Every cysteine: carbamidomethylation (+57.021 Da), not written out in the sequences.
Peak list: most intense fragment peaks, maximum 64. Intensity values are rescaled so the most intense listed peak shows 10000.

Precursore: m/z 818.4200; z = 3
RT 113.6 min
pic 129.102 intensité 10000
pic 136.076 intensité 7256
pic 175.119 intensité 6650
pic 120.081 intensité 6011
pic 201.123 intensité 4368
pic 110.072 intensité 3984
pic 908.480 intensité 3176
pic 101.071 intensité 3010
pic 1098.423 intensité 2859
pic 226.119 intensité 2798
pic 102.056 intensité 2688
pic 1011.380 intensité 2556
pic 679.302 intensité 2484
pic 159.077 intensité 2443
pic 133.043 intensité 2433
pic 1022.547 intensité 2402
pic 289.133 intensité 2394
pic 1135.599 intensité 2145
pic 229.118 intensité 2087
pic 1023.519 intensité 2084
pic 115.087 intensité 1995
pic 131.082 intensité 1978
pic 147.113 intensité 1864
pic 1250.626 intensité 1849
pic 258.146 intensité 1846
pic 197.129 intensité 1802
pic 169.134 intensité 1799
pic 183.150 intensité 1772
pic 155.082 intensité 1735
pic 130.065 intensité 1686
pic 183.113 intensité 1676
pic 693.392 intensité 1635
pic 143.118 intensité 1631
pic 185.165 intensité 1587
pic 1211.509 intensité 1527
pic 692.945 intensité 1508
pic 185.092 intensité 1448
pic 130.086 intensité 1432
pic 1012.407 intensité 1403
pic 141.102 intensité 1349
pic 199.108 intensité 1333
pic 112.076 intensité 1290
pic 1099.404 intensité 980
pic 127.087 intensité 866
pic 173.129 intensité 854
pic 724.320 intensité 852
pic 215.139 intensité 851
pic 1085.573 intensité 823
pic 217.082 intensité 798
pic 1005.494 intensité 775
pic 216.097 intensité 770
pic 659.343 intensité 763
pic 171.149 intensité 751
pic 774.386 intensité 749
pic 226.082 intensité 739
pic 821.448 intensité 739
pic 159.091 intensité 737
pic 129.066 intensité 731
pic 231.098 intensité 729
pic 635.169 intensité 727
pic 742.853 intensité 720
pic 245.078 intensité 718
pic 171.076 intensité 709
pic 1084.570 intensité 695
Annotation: 175.119 (y1 +R) | 693.392 (y5) | 821.448 (y6 +Q) | 908.480 (y7 +S) | 1022.547 (y8 +N) | 1135.599 (y9 +L) | 1250.626 (y10 +D) | 159.077 (b2 +SA) | 258.146 (b3 +V) | 659.343 (b6 +CKL) | 774.386 (b7 +D) | 1005.494 (y8-NH3) | 131.082 (a2) | 101.071 (Q immonium) | 102.056 (E immonium) | 133.043 (C(cam) immonium) | 136.076 (Y immonium)
Peptide matches:
- SAVCKLDSVNKDLNSQLEYLR isolated at M+1, moderate, 65%
- SAVCKLDSVN[Deamidated]KDLNSQLEYLR, very weak, 20%
The extra dalton could be deamidation or an isotope peak.
From protein: Structural maintenance of chromosomes flexible hinge domain-containing protein 1 (SMCHD1, A6NHR9)
Neutral mass: 2452.238 Da (M+1 peak)

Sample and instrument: The sample is from Homo sapiens. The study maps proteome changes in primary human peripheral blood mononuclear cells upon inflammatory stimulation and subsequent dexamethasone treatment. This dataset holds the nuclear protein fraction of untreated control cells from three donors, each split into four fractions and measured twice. Experimental condition: material: peripheral blood mononuclear cells; treatment: untreated control; extract: nuclear proteins; method: Q Exactive LC-MS/MS. Enzyme used for proteolysis: trypsin. The peptide ions were fragmented by HCD.